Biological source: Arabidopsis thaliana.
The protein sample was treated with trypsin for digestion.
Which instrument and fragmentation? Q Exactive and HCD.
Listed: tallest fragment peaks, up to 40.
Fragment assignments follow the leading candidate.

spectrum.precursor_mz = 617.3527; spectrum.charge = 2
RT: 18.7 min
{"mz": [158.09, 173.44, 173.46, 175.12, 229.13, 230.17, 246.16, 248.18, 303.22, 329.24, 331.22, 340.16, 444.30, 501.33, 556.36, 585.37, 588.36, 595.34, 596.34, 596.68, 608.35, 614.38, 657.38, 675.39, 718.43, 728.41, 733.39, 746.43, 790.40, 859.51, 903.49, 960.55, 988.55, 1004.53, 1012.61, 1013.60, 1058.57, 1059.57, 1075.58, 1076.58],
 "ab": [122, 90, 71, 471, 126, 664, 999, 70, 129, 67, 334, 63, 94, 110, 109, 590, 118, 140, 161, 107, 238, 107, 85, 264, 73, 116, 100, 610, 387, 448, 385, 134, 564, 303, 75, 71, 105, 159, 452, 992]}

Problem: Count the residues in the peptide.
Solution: Number of residues: 10.

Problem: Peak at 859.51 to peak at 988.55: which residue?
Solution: With a residue mass of 129.04, glutamate (E) matches the gap of 129.04.

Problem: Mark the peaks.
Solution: y(1)-NH3 = 158.09; y(1) = 175.12; y(2)-NH3 = 229.13; whole tag = 230.17; y(2) = 246.16; a(1) = 303.22; b(1) = 331.22; b(2) = 444.30; b(3) = 501.33; b(4) = 588.36; prec-H2O(2+) = 608.35; b(5)-H2O = 657.38; b(5) = 675.39; a(6) = 718.43; b(6)-H2O = 728.41; y(7) = 733.39; b(6) = 746.43; y(8) = 790.40; b(7) = 859.51; y(9) = 903.49; b(8) = 988.55

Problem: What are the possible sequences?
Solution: (+229.16)-TLGSSALEAR
Est. probability: 99%

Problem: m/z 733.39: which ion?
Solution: mz=733.39; ion=y(7); description=the last 7 residues (SSALEAR), charge 1+

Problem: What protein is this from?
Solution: Importin N-terminal domain-containing protein (AXX17_At3g08530, A0A178VBV4), residues 100 to 109 (other genes whose proteins hold it: 5).